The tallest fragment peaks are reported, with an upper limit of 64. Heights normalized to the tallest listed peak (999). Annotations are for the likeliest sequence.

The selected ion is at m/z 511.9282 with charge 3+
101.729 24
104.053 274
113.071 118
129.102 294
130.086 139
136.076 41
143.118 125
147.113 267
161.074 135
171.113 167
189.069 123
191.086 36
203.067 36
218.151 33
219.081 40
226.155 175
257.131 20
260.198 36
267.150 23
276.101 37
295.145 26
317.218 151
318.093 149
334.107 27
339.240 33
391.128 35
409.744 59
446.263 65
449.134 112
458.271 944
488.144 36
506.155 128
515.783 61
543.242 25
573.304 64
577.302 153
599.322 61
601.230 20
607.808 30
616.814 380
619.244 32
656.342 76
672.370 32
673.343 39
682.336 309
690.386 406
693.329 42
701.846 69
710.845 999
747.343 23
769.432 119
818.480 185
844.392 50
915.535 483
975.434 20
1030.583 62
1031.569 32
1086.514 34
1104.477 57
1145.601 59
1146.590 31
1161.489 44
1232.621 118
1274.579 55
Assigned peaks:
y1 +K: 147.113
y2 +I: 260.198
y3 +G: 317.218
y4 +E: 446.263
y5 +M: 577.302
y6 +L: 690.386
y7 +K: 818.480
y7^2+: 409.744
y8 +P: 915.535
y8^2+: 458.271
y9^2+ +D: 515.783
y10^2+ +D: 573.304
y11 +S: 1232.621
y11^2+: 616.814
y12^2+ +M: 682.336
y13^2+ +G: 710.845
b2 +LG: 171.113
b6: 619.244
b8 +PK: 844.392
b12: 1274.579
y1-H2O: 129.102
y1-NH3: 130.086
y6-H2O: 672.370
y11-H2O^2+: 607.808
y13-H2O^2+: 701.846
b6-H2O: 601.230
a2: 143.118
int. GM-CO: 161.074
int. GM: 189.069
int. MS-CO: 191.086
int. SD: 203.067
int. MS: 219.081
int. PK: 226.155
int. GMS: 276.101
int. SDD: 318.093
int. MSD: 334.107
int. PKL: 339.240
int. GMSD: 391.128
int. MSDD: 449.134
int. PKLME: 599.322
int. PKLMEG: 656.342
imm M: 104.053
Peptide call: LGMSDDPKLMEGIK, 0.99
PTMs: none; Precursor error: +3.2 ppm; Bonds covered: 13 of 13; Species: Cellulophaga lytica; Neutral mass: 1532.763 Da

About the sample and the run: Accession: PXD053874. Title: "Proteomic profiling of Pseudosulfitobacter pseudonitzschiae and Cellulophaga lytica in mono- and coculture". The study's record names Cellulophaga lytica and Pseudosulfitobacter pseudonitzschiae. Sample details: material: cells from agar colonies; medium: RMAR agar (1.2% agar). Protein digestion was performed with trypsin. Acquisition: HCD on Orbitrap Exploris 480.